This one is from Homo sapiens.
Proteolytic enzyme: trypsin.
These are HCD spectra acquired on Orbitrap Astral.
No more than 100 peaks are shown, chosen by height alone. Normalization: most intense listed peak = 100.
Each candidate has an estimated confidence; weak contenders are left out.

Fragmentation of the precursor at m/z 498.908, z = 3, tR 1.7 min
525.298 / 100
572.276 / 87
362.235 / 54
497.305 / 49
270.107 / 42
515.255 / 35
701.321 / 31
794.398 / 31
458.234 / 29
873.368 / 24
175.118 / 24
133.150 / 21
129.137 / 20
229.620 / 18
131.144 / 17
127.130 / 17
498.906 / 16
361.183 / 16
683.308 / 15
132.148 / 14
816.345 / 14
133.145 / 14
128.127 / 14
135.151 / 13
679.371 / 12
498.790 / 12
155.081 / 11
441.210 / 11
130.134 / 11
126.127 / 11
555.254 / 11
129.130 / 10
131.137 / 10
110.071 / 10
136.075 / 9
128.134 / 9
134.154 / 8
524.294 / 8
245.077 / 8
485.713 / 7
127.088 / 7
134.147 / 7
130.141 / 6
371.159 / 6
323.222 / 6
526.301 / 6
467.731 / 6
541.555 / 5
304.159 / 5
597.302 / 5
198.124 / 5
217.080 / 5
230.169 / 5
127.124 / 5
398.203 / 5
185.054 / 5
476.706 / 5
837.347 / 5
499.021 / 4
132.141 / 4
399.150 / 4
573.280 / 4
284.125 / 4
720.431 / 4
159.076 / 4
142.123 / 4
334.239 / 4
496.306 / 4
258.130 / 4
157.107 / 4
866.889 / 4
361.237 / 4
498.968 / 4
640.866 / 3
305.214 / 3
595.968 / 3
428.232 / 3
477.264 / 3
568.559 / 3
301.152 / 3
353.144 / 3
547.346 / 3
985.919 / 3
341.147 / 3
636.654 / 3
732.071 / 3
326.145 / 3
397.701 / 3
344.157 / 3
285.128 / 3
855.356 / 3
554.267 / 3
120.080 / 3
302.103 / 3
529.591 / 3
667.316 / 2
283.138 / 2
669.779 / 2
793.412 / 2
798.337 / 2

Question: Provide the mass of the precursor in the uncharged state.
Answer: Using (m/z − 1.00728) × 3, the mass is 1493.702 Da.

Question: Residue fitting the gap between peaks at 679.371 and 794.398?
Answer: The peaks are 115.027 apart, matching aspartate (D) with residue mass 115.027.

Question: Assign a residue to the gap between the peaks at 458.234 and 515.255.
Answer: With a residue mass of 57.021, glycine (G) matches the gap of 57.021.

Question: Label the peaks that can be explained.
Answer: y(1) +R (175.118), y(2) +E (304.159), y(3) +G (361.183), y(4) +P (458.234), y(4)^2+ (229.620), y(5) +G (515.255), y(5)^2+ (258.130), y(6) +G (572.276), y(7) +E (701.321), y(8) +D (816.345), y(9) +G (873.368), y(10)^2+ +P (485.713), b(1) +[TMTpro]-G (362.235), b(2) +Y (525.298), b(4) +PG (679.371), b(5) +D (794.398), y(1)-H2O (157.107), y(3)-NH3 (344.157), y(4)-NH3 (441.210), y(6)-H2O (554.267), y(6)-NH3 (555.254), y(7)-H2O (683.308), y(8)-H2O (798.337), y(9)-H2O (855.356), y(10)-H2O^2+ (476.706), a(1) (334.239), a(2) (497.305), p^3+ (498.906), PG-CO internal (127.088), PG internal (155.081), DE-CO internal (217.080), DE internal (245.077), PGD internal (270.107), PGE internal (284.125), EGGP internal (341.147), PGDE internal (399.150), imm(Y) (136.075), tag ion (305.214), reporter ion (126.127), reporter ion (127.124), reporter ion (127.130), reporter ion (128.127), reporter ion (128.134), reporter ion (129.130), reporter ion (129.137), reporter ion (130.134), reporter ion (130.141), reporter ion (131.137), reporter ion (131.144), reporter ion (132.141), reporter ion (132.148), reporter ion (133.145), reporter ion (133.150), reporter ion (134.147), reporter ion (134.154), reporter ion (135.151), b(2) iso1 (526.301), y(6) iso1 (573.280)

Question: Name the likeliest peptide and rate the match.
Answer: [TMTpro]-GYPGDEGGPGER
Reliability: 0.99

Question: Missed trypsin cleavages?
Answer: No.

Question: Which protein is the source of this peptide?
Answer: Collagen alpha-3(VI) chain (COL6A3, P12111), residues 2062 to 2073.

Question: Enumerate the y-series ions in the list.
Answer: y1, y2, y3, y4, y5, y6, y7, y8, y9 and y10.